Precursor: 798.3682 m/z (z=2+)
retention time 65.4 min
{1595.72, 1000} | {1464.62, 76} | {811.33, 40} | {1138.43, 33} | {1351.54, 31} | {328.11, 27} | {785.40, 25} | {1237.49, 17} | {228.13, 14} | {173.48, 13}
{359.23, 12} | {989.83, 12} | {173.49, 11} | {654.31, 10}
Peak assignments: 359.23: y4 | 785.40: y8 | 811.33: b7 | 1138.43: b10 +PDD | 1237.49: b11 +V | 1351.54: b13 +GG | 1464.62: b14 +L | 1595.72: parent
ID: KM[Oxidation]YEGGEPDDVGGLL
Assignment confidence: 90%
PTMs: oxidation on M2
Mass error: +2.1 ppm
Matched intensity: 93%
Cleavages seen: 5 of 14
Residues whose order the peaks leave open: K1-E7, P8-D10

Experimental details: In terms of species, the sample is from Homo sapiens. The sample: run type: fraction series; strain: SK-N-MC expressing HLA-A*02:01; material: cells; health: Ewing sarcoma; treatment: untreated; extract: HLA class I peptides (bb7.2 immunoprecipitation); fraction: 4. Protease digestion: not performed. Acquisition was done on Orbitrap Fusion.